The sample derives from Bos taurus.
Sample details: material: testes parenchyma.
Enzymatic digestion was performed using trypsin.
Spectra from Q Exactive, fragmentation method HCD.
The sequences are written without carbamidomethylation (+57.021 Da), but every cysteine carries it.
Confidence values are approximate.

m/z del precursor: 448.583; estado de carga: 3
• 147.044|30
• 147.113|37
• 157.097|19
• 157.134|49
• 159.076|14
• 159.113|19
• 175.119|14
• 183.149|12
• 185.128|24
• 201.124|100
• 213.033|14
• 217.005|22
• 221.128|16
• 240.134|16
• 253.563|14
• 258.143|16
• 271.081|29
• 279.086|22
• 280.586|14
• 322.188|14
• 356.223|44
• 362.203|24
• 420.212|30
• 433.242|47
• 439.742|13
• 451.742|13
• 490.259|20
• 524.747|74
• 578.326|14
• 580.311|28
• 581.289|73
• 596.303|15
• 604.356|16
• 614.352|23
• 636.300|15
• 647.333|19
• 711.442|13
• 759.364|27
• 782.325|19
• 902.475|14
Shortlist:
1. ALASVCKPELQK: 0.90
Modifications: only the fixed ones | Calculated mass: 1342.7279 Da | Intensity explained: 20% | Cleavages seen: 4 of 11 | Taxon: Bos taurus | Stretches of unproven order: A1-L2, A3-V5, C6-K7, P8-Q11
Marked peaks:
- y1, 147.113
- a2, 157.134
- b2, 185.128
- y2-NH3, 258.143
- y7²⁺, 451.742
- y10²⁺, 580.311
- y5, 614.352
- y7, 902.475